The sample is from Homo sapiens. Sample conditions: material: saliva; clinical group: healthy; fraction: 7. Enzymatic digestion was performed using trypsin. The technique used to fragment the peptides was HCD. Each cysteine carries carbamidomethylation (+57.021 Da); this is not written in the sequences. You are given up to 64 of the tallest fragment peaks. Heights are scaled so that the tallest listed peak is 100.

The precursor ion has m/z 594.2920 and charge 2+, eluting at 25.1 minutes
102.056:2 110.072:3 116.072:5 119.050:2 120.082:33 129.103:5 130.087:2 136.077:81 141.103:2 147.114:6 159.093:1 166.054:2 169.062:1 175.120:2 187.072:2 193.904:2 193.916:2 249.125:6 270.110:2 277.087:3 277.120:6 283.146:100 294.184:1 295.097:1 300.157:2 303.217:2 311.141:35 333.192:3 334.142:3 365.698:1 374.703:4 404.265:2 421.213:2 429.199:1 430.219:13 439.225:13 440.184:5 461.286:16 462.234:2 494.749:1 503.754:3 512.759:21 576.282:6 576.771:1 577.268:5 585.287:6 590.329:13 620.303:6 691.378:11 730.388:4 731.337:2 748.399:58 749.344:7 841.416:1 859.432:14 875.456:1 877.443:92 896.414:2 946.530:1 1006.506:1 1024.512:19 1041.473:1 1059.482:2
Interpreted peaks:
imm E: 102.056
imm F: 120.082
y1-H2O: 129.103
y1-NH3: 130.087
imm Y: 136.077
y1: 147.114
int. Q[+0.9840]G: 187.072
int. FQ[+0.9840]-CO: 249.125
int. FQ[+0.9840]: 277.120
a2: 283.146
y2: 303.217
b2: 311.141
int. FQ[+0.9840]G: 334.142
y7-H2O(2+): 365.698
y7(2+): 374.703
y3: 404.265
y8-H2O(2+): 430.219
y8(2+): 439.225
b3: 440.184
y4: 461.286
y9-H2O(2+): 503.754
y9(2+): 512.759
precursor-H2O(2+): 585.287
y5: 590.329
y6: 691.378
y7-H2O: 730.388
y7: 748.399
y8-H2O: 859.432
y8: 877.443
y9-H2O: 1006.506
y9: 1024.512
b9: 1041.473
Match: YFQ[+0.9840]GTEGTRK
Probability correct: 0.99
Formula: C52H78N14O18 | Explained intensity: 88% | Cleavages seen: 9 of 9 | Observed mass: 1186.569 Da | Order not fixed by the main ion series: none